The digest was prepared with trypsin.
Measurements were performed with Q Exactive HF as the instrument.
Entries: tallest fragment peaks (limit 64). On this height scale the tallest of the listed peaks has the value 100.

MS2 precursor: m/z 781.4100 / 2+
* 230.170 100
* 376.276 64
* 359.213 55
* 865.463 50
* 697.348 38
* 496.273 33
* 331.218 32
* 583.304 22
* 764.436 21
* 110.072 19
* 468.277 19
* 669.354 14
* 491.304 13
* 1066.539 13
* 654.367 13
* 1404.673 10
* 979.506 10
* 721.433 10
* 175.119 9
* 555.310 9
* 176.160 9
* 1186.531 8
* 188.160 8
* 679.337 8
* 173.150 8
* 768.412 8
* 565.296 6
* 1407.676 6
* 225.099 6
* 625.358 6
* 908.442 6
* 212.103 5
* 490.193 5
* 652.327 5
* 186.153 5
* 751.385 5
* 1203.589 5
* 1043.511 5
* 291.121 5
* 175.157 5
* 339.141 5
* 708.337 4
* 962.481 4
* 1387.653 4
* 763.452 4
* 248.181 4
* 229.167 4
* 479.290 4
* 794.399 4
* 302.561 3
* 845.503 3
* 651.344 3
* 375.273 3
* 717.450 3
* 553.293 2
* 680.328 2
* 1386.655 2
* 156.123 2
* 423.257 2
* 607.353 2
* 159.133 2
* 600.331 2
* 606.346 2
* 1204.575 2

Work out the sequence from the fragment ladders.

In neutral form, the 2+ precursor at m/z 781.4100 has a mass of 1560.805 Da.

The y ions, taken from the C-terminus, build up from water plus a proton (19.018):
y1 376.276: +357.258 = K(+229.16)
y2 491.304: +115.028 = D
y3 654.367: +163.063 = Y
y4 768.412: +114.045 = N
y5 865.463: +97.051 = P
y6 979.506: +114.043 = N
y7 1066.539: +87.033 = S
y8 1203.589: +137.050 = H
MH+ exceeds the last y ion by 358.22, corresponding to E with the terminal +229.16

Take a proton (1.007) as the start and read the b series from the N-terminus:
b1 359.213: +358.206 = E with the terminal +229.16
b2 496.273: +137.060 = H
b3 583.304: +87.031 = S
b4 697.348: +114.044 = N
b5 794.399: +97.051 = P
b6 908.442: +114.043 = N
b8 1186.531: +278.089 = perhaps D + Y, or F + M, or M + M(+15.99) (order unknown)
MH+ minus water minus the last b ion: 357.27 = K(+229.16)

For the matched peptide, [TMT6plex]-EHSNPNYDK[TMT6plex], the calculated mass is 1560.794 Da.

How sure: almost certain
Fragment assignments: 110.07 [immonium H]; 212.10 [NP internal]; 225.10 [HS internal]; 230.17 [cleaved tag]; 331.22 [a_1]; 339.14 [HSN internal]; 359.21 [b_1]; 376.28 [y_1]; 468.28 [a_2]; 490.19 [PNYD internal]; 491.30 [y_2]; 496.27 [b_2]; 555.31 [a_3]; 565.30 [b_3-H2O]; 583.30 [b_3]; 654.37 [y_3]; 669.35 [a_4]; 679.34 [b_4-H2O]; 697.35 [b_4]; 751.39 [y_4-NH3]; 768.41 [y_4]; 794.40 [b_5]; 865.46 [y_5]; 908.44 [b_6]; 962.48 [y_6-NH3]; 979.51 [y_6]; 1066.54 [y_7]; 1186.53 [b_8]; 1203.59 [y_8]